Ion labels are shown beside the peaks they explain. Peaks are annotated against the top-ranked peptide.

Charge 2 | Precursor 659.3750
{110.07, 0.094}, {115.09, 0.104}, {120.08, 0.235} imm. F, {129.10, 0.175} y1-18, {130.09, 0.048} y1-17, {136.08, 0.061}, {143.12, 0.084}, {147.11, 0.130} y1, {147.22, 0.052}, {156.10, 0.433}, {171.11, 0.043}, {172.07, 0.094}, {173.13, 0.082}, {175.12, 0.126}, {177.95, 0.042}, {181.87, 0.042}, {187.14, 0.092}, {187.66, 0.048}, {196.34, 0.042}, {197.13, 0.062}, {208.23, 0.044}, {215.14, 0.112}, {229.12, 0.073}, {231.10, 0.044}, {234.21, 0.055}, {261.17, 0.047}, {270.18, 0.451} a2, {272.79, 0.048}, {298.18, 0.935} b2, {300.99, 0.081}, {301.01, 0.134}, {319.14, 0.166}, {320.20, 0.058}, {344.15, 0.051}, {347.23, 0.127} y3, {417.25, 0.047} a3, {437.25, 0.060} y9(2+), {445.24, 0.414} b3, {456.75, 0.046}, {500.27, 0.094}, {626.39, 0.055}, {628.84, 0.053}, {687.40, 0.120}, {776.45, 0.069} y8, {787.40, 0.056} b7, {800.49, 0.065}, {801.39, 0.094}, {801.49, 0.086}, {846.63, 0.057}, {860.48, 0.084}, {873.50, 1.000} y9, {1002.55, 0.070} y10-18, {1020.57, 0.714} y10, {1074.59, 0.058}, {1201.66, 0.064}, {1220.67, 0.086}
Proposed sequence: PK[Lactyl]FPGTSIASLK
ID confidence: 90%
Molecular formula: C61H100N14O18
Monoisotopic mass: 1316.7340 Da
Precursor error: +1.1 ppm
Bond coverage: 6 of 11
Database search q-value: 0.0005
Protein: Cytochrome c oxidase subunit NDUFA4 (LOC113206739, A0A6J1SCH5)
Order taken from the database: P1-K2, G5-S7, I8-A9, S10-L11

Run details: The sample under study is from Frankliniella sp. BIOUG14947-G11. The sample: material: whole insect; extract: anti-lactyllysine immunoaffinity enrichment. Enzymatic digestion was performed using trypsin. Precursors were fragmented using HCD; instrument: Q Exactive HF.